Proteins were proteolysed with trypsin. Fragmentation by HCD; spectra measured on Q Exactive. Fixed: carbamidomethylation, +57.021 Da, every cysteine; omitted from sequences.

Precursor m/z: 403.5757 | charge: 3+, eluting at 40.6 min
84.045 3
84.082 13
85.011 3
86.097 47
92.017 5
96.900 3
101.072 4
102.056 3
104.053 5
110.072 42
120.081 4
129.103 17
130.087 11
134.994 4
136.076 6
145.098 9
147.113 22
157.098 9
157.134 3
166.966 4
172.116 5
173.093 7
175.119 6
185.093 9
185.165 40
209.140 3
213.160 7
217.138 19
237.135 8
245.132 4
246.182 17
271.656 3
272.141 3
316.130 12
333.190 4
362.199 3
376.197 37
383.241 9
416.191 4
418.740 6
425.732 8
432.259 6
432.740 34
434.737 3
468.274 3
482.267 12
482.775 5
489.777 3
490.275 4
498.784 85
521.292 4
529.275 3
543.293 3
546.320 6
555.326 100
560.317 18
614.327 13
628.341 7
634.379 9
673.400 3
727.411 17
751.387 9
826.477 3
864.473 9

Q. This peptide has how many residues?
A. The peptide has 11 residues.

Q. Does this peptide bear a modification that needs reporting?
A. No.

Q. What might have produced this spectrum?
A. VLSRGDVVHVK
Match confidence: 0.99
Not ruled out: nothing close

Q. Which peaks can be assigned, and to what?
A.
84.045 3 n/a
84.082 13 immonium K-NH3
85.011 3 n/a
86.097 47 immonium L/I
92.017 5 n/a
96.900 3 n/a
101.072 4 n/a
102.056 3 n/a
104.053 5 n/a
110.072 42 immonium H
120.081 4 n/a
129.103 17 y1-H2O
130.087 11 y1-NH3
134.994 4 n/a
136.076 6 n/a
145.098 9 n/a
147.113 22 y1
157.098 9 n/a
157.134 3 n/a
166.966 4 n/a
172.116 5 n/a
173.093 7 n/a
175.119 6 n/a
185.093 9 n/a
185.165 40 a2
209.140 3 VH-CO internal
213.160 7 b2
217.138 19 n/a
237.135 8 VH internal
245.132 4 n/a
246.182 17 y2
271.656 3 n/a
272.141 3 n/a
316.130 12 n/a
333.190 4 n/a
362.199 3 n/a
376.197 37 n/a
383.241 9 y3
416.191 4 SRGD internal
418.740 6 n/a
425.732 8 n/a
432.259 6 n/a
432.740 34 n/a
434.737 3 n/a
468.274 3 n/a
482.267 12 n/a
482.775 5 n/a
489.777 3 y9-H2O(2+)
490.275 4 y9-NH3(2+)
498.784 85 y9(2+)
521.292 4 n/a
529.275 3 n/a
543.293 3 n/a
546.320 6 y10-H2O(2+)
555.326 100 y10(2+)
560.317 18 n/a
614.327 13 n/a
628.341 7 b6
634.379 9 n/a
673.400 3 n/a
727.411 17 b7
751.387 9 n/a
826.477 3 b8
864.473 9 n/a

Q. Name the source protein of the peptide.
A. Inorganic pyrophosphatase 2, mitochondrial (Ppa2, Q91VM9), residues 172 to 182.